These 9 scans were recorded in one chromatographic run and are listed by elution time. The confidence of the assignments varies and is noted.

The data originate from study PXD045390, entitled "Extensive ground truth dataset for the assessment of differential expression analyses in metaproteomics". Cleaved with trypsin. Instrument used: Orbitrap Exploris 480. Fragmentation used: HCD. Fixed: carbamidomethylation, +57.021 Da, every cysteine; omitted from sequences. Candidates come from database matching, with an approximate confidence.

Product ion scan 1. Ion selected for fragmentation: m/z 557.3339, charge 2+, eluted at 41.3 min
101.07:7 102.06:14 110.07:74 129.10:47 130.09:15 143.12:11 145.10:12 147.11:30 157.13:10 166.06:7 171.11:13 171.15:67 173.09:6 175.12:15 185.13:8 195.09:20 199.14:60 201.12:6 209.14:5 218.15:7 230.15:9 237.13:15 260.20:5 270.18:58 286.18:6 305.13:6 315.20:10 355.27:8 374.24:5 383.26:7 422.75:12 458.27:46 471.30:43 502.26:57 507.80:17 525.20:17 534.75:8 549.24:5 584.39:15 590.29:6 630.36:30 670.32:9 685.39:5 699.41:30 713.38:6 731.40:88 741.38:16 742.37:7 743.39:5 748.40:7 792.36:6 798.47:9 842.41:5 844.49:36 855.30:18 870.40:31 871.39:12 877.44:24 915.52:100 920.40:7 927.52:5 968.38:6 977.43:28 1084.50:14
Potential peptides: {"VVALTKPTER": "99%"}
Molecular formula: C49H88N14O15
Calculated mass: 1112.6554 Da
Precursor error: -1.9 ppm
Explained peaks: y1+ 175.12 | y4+ 502.26 | y5+ 630.36 | y6+ 731.40 | y7+ 844.49 | y7++ 422.75 | y8+ 915.52 | y8++ 458.27 | y9++ 507.80 | b2+ 199.14 | b3+ 270.18 | b4+ 383.26 | a2+ 171.15 | a4+ 355.27 | int. VA-CO 143.12 | int. AL-CO 157.13 | int. VA 171.11 | int. AL 185.13 | int. TK 230.15 | int. ALT 286.18 | imm E 102.06

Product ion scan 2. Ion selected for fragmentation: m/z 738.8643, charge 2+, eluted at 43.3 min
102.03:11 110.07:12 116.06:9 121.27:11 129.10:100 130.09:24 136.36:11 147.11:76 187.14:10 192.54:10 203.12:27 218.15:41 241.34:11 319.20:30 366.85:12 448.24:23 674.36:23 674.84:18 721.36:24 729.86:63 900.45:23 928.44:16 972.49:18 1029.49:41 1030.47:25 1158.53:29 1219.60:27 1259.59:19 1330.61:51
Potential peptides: {"EGETERVVEETAK": "90%"}
Molecular formula: C60H101N17O26
Calculated mass: 1475.7104 Da
Precursor error: +2.5 ppm
Explained peaks: y1+ 147.11 | y2+ 218.15 | y3+ 319.20 | y4+ 448.24 | b8+ 900.45 | b9+ 1029.49 | b10+ 1158.53 | b11+ 1259.59 | b12+ 1330.61 | y1-H2O+ 129.10 | y1-NH3+ 130.09 | precursor-H2O++ 729.86

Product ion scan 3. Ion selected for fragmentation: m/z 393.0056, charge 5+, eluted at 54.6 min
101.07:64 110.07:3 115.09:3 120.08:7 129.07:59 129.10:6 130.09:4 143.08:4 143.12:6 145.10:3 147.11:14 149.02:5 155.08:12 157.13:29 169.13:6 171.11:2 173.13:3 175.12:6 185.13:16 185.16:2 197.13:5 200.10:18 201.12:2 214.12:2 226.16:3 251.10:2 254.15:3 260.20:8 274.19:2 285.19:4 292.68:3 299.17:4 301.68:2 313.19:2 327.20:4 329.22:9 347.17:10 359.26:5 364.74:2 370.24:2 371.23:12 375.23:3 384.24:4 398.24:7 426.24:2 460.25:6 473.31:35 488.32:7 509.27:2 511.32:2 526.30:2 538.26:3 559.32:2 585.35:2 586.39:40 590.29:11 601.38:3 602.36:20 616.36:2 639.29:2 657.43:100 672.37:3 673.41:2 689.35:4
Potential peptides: {"TAQSLGIEHIHSFGQHAK": "60%"}
Explained peaks: y1+ 147.11 | y1-H2O+ 129.10 | y1-NH3+ 130.09 | y2-NH3+ 201.12 | b2-H2O+ 155.08 | a2+ 145.10 | imm Q 101.07 | imm H 110.07 | imm F 120.08

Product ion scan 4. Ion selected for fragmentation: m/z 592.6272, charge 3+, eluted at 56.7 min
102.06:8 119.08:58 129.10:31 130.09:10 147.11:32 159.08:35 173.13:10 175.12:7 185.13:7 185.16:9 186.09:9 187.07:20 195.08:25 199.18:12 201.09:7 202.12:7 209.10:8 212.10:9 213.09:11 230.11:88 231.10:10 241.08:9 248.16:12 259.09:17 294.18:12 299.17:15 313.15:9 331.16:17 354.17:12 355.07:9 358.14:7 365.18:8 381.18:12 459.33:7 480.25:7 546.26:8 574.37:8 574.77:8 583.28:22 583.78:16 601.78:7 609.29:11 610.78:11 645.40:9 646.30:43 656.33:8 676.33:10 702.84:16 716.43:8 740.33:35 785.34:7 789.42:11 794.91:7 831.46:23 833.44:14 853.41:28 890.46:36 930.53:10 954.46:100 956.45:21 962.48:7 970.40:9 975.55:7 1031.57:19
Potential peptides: {"EELLAEEEGEAKAETK": "90%"}
Molecular formula: C74H122N18O32
Calculated mass: 1774.8473 Da
Precursor error: +7.0 ppm
Explained peaks: y1+ 147.11 | y2+ 248.16 | y8+ 833.44 | y9+ 962.48 | y10++ 546.26 | y11++ 610.78 | y12++ 646.30 | y13++ 702.84 | b2+ 259.09 | y1-H2O+ 129.10 | y1-NH3+ 130.09 | y11-H2O++ 601.78 | b2-H2O+ 241.08 | b3-H2O+ 354.17 | a1+ 102.06 | a2+ 231.10
Likely interfering peptide: TQTLMEVSM(+15.99)K, 2+, precursor 592.29. Ions: b2+ 230.11 | b3+ 331.16 | y3+ 381.18 | y5+ 609.29 | y6+ 740.33 | y7+ 853.41 | y8+ 954.46

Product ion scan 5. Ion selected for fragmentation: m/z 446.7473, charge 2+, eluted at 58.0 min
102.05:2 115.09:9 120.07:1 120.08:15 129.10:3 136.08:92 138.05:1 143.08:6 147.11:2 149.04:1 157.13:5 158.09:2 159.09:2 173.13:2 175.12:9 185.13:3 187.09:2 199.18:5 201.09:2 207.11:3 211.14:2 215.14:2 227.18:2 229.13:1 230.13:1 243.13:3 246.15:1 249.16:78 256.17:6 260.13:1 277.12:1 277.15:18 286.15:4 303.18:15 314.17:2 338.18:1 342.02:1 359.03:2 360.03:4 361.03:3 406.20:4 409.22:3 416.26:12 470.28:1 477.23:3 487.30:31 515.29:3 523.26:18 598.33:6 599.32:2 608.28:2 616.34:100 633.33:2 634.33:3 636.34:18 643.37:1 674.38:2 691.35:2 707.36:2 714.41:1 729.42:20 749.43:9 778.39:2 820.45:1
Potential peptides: {"YLEAIGAR": "99%"}
Molecular formula: C40H65N11O12
Calculated mass: 891.4814 Da
Precursor error: -1.5 ppm
Explained peaks: y1+ 175.12 | y2+ 246.15 | y3+ 303.18 | y4+ 416.26 | y5+ 487.30 | y6+ 616.34 | y7+ 729.42 | b2+ 277.15 | b3+ 406.20 | b4+ 477.23 | y1-NH3+ 158.09 | y2-NH3+ 229.13 | y3-NH3+ 286.15 | y6-H2O+ 598.33 | y6-NH3+ 599.32 | a2+ 249.16 | int. AI-CO 157.13 | int. AI 185.13 | int. EA 201.09 | int. LE-CO 215.14 | int. LE 243.13 | int. LEA 314.17 | imm E 102.05 | imm Y 136.08

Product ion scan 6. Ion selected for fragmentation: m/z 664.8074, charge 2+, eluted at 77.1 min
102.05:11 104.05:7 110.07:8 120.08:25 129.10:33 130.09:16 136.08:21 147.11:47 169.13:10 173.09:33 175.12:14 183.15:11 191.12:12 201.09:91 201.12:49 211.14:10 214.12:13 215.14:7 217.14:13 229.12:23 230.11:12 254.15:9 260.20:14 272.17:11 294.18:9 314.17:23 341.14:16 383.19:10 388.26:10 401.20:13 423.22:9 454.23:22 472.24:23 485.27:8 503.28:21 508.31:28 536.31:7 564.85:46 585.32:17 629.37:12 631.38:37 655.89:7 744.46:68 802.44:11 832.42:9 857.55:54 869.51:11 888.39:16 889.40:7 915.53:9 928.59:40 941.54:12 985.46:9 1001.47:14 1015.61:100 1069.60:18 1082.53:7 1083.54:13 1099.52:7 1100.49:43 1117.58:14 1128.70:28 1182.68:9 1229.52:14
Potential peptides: {"VEDGDNYLEFK": "99%"}
Molecular formula: C59H85N13O22
Calculated mass: 1327.5932 Da
Precursor error: +5.3 ppm
Explained peaks: y1+ 147.11 | y2+ 294.18 | y3+ 423.22 | y4+ 536.31 | y8+ 985.46 | y9+ 1100.49 | y10+ 1229.52 | b2+ 229.12 | y1-H2O+ 129.10 | y1-NH3+ 130.09 | a2+ 201.12 | imm E 102.05 | imm F 120.08 | imm Y 136.08

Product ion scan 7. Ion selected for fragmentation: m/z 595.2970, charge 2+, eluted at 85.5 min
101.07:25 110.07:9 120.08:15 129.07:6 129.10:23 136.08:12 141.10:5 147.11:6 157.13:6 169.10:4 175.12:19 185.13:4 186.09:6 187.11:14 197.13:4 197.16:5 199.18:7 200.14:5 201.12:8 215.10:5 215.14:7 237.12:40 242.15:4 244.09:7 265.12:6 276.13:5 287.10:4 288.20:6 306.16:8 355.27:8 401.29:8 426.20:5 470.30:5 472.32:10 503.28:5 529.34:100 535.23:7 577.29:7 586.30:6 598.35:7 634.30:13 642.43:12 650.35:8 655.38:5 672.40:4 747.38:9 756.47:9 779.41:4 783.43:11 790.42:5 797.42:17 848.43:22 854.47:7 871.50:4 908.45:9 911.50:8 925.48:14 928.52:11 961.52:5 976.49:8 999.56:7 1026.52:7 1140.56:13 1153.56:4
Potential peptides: {"TYQFFADAVK": "99%"}
Molecular formula: C57H80N12O16
Calculated mass: 1188.5815 Da
Precursor error: -1.7 ppm
Explained peaks: y1+ 147.11 | y5+ 503.28 | y6+ 650.35 | y7+ 797.42 | y8+ 925.48 | b2+ 265.12 | y1-H2O+ 129.10 | y7-H2O+ 779.41 | y8-NH3+ 908.45 | a2+ 237.12 | precursor-H2O++ 586.30 | imm Q 101.07 | imm F 120.08 | imm Y 136.08
Likely interfering peptide: KLLDQGQAGDNIGALIR, 3+, precursor 594.67. Ions: y1+ 175.12 | y2+ 288.20 | b3+ 355.27 | y3+ 401.29 | b4+ 470.30 | y4+ 472.32 | y5+ 529.34 | b5+ 598.35 | y6+ 642.43 | b6+ 655.38 | y7+ 756.47 | b7+ 783.43 | b8+ 854.47 | y8+ 871.50 | b9+ 911.50 | y9+ 928.52 | y10+ 999.56 | b10+ 1026.52 | b11+ 1140.56

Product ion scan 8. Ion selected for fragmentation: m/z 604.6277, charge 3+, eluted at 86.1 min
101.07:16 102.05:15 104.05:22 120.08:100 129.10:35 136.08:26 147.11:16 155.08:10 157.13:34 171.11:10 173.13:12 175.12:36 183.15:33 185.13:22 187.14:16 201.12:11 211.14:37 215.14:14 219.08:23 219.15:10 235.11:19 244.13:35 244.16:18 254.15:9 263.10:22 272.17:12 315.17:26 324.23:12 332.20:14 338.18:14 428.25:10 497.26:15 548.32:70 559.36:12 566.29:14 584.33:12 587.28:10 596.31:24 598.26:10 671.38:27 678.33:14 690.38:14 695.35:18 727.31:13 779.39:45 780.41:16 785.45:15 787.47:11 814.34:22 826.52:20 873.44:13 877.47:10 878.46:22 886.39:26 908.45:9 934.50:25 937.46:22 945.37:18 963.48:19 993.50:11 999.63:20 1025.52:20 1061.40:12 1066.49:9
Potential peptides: {"SGVAINGFEGGQM(+15.99)PIYR": "99%"}
Molecular formula: C79H122N22O25S
Calculated mass: 1810.8672 Da
Precursor error: -3.3 ppm
Explained peaks: y1+ 175.12 | y2+ 338.18 | y4+ 548.32 | y5+ 695.35 | y8+ 937.46 | y9+ 1066.49 | b3+ 244.13 | b4+ 315.17 | b5+ 428.25 | y5-NH3+ 678.33 | imm Q 101.07 | imm E 102.05 | imm M 104.05 | imm F 120.08 | imm Y 136.08

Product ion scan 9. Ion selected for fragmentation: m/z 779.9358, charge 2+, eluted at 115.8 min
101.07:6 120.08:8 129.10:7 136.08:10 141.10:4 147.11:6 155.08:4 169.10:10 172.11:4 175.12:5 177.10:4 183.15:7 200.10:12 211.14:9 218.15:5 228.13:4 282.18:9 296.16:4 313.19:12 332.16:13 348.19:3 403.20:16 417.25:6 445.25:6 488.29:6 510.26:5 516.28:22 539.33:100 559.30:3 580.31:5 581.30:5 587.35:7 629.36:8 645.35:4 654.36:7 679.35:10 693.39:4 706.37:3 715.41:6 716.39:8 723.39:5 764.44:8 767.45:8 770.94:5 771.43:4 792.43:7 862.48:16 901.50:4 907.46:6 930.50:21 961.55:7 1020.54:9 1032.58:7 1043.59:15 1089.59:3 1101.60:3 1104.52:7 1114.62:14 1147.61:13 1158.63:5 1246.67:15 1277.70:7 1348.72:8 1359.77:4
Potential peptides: {"IPAYALYIDPPLGR": "99%"}
Molecular formula: C75H115N17O19
Calculated mass: 1557.8555 Da
Precursor error: +1.0 ppm
Explained peaks: y1+ 175.12 | y5+ 539.33 | y6+ 654.36 | y7+ 767.45 | y8+ 930.50 | y9+ 1043.59 | y10+ 1114.62 | y11+ 1277.70 | y12+ 1348.72 | y13++ 723.39 | b2+ 211.14 | b3+ 282.18 | b4+ 445.25 | b5+ 516.28 | b6+ 629.36 | b7+ 792.43 | b9+ 1020.54 | a2+ 183.15 | a4+ 417.25 | a7+ 764.44 | precursor-H2O++ 770.94 | precursor-NH3++ 771.43 | int. PA-CO 141.10 | int. PA 169.10 | int. PAY 332.16 | int. YAL 348.19 | int. PAYA 403.20 | int. PAYALY 679.35 | imm Y 136.08